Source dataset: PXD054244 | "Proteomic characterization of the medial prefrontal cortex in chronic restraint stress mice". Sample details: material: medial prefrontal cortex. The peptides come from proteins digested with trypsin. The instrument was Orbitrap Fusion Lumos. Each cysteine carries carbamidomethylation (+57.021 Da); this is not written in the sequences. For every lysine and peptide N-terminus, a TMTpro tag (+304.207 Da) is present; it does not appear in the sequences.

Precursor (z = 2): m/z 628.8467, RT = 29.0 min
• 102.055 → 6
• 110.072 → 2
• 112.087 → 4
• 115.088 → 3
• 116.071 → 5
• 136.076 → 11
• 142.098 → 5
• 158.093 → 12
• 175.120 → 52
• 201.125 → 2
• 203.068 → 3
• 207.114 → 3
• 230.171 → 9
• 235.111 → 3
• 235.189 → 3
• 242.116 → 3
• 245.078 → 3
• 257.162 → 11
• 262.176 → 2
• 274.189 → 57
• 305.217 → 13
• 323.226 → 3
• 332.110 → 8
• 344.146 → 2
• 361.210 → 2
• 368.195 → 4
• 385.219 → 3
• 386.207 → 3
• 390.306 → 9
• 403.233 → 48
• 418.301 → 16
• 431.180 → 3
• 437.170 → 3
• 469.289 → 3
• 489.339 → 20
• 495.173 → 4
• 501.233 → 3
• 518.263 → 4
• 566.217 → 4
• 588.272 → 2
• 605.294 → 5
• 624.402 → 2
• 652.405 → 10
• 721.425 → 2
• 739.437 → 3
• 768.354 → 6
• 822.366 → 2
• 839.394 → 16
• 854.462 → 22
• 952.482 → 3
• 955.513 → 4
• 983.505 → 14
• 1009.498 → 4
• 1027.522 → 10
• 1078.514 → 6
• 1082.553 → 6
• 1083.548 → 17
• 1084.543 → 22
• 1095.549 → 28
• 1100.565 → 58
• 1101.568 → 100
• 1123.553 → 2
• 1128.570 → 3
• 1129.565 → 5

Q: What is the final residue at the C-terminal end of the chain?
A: The residue is arginine (R).

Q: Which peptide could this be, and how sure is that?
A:
* IAYSDEVR - 99%

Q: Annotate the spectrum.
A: 102.055 is immonium E | 112.087 is immonium R-NH3 | 136.076 is immonium Y | 158.093 is y1-NH3 | 175.120 is y1 | 203.068 is SD internal | 207.114 is AY-CO internal | 235.111 is AY internal | 245.078 is DE internal | 257.162 is y2-NH3 | 274.189 is y2 | 305.217 is whole tag | 332.110 is SDE internal | 344.146 is DEV internal | 385.219 is y3-H2O | 386.207 is y3-NH3 | 390.306 is a1 | 403.233 is y3 | 418.301 is b1 | 431.180 is SDEV internal | 437.170 is AYSD internal | 489.339 is b2 | 495.173 is YSDE internal | 501.233 is y4-NH3 | 518.263 is y4 | 605.294 is y5 | 624.402 is a3 | 652.405 is b3 | 721.425 is b4-H2O | 739.437 is b4 | 768.354 is y6 | 822.366 is y7-NH3 | 839.394 is y7 | 854.462 is b5 | 955.513 is a6 | 983.505 is b6

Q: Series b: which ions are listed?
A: b1, b2, b3, b4, b5 and b6.